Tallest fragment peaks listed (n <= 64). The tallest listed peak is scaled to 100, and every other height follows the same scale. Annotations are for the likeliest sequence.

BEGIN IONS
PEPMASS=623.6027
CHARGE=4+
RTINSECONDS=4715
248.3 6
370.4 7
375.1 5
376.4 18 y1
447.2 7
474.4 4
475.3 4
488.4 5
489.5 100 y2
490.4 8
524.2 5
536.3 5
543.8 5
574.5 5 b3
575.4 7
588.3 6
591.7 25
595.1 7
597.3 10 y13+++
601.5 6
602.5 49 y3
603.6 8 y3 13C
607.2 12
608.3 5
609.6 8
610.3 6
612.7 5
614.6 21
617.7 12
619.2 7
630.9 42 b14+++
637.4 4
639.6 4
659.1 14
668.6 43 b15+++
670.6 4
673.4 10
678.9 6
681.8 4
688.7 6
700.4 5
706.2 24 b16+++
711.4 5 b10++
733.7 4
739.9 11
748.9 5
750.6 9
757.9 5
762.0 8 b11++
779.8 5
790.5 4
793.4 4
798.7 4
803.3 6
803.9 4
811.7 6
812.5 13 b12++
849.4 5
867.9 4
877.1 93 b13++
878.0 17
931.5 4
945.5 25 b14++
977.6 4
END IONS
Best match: TK[TMT6plex]DEYLINSQTTEHIIK[TMT6plex]
Confidence: 0.90
Not ruled out: nothing close
Modifications: a TMT 6/10/11-plex tag on K2 and a TMT 6/10/11-plex tag on K17; Molecular formula: C105[13C]8H185N25[15N]2O35; Share of listed intensity explained: 56%; Backbone bonds with an ion: 9 of 16; Protein match: Isoleucine--tRNA ligase, mitochondrial (Iars2, Q8BIJ6); Location: 539-555; Species: Mus musculus; Measured neutral mass: 2490.382 Da

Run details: This sample is of Mus musculus origin. Sample conditions: strain: Diversity Outbred; material: heart; mixed in run: 10 mice of ages 6, 12 and 18 months, both sexes. Proteins were cut into peptides with trypsin. The instrument was Orbitrap Fusion, and the fragmentation method was CID. Fragment masses are of low resolution, good to about 0.5 m/z.